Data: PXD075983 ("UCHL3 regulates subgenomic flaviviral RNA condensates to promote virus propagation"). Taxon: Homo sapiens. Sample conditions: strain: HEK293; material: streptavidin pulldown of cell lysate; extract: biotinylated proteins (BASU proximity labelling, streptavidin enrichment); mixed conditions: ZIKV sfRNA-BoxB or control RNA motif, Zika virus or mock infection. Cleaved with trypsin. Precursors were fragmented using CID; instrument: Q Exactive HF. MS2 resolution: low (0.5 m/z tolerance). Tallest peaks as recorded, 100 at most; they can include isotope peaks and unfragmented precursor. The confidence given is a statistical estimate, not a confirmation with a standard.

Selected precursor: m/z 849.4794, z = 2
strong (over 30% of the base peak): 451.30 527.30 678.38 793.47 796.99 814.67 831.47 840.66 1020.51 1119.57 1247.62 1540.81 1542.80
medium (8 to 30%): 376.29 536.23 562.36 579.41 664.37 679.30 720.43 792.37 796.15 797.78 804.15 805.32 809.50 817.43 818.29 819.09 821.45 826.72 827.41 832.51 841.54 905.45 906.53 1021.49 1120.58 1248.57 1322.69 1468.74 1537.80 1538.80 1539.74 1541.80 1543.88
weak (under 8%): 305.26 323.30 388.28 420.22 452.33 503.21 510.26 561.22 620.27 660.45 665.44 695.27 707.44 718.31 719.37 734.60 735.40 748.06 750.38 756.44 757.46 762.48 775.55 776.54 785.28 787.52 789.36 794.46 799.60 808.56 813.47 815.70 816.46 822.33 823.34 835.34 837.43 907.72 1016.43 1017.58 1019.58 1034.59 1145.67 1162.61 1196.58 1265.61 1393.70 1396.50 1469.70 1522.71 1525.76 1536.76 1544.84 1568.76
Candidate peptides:
* (tmtpro)-AC(cam)QQLDVQK(tmtpro) | firm
Modifications: a TMTpro tag on the N-terminus, carbamidomethylation on C2 and a TMTpro tag on K9
Chemical formula: C60[13C]14H126N16[15N]4O22S
Theoretical neutral mass: 1696.9427 Da
Precursor mass error: +0.9 ppm
Share of listed intensity explained: 47%
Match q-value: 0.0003
Protein match: G patch domain-containing protein 11 (GPATCH11, Q8N954)
Taxon: Homo sapiens
Neutral mass: 1696.944 Da
Residues whose order the peaks leave open: none
Explained peaks:
376.29: b1
451.30: y1
452.33: y1 M+1
536.23: b2
562.36: y2-NH3
579.41: y2
660.45: y3-H2O
664.37: b3
665.44: b3 M+1
678.38: y3
679.30: y3 M+1
792.37: b4
793.47: y4
794.46: y4 M+1
840.66: precursor-H2O²⁺
905.45: b5
906.53: y5
907.72: y5 M+1
1017.58: y6-NH3
1020.51: b6
1021.49: b6 M+1
1034.59: y6
1119.57: b7
1120.58: b7 M+1
1145.67: y7-NH3
1162.61: y7
1247.62: b8
1248.57: b8 M+1
1322.69: y8